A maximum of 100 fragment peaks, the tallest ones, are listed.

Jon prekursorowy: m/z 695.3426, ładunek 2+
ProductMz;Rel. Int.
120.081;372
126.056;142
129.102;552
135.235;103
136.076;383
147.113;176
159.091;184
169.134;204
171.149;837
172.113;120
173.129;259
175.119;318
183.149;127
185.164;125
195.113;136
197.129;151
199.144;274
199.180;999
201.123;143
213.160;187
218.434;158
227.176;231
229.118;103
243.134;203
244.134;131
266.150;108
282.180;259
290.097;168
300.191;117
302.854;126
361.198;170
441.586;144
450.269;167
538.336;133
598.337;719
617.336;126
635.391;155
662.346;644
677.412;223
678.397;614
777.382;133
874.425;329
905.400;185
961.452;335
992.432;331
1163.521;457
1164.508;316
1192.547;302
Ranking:
1) LISDSPDGMIWR | 99%
Elemental formula: C61H96N16O19S
Calculated monoisotopic mass: 1388.6758 Da
Precursor mass error: -3.7 ppm
Intensity explained: 31%
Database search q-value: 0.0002
Measured neutral mass: 1388.671 Da
Assigned peaks: 159.091 = W immonium, 175.119 = y_1, 199.180 = a_2, 227.176 = b_2, 290.097 = int(SDS), 361.198 = y_2, 662.346 = y_5, 777.382 = y_6, 874.425 = y_7, 961.452 = y_8, 1163.521 = y_10

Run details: Sample conditions: material: conidial surface peptides (trypsin shaving); medium: potato dextrose agar. Proteolysis: trypsin. Spectra from Q Exactive HF.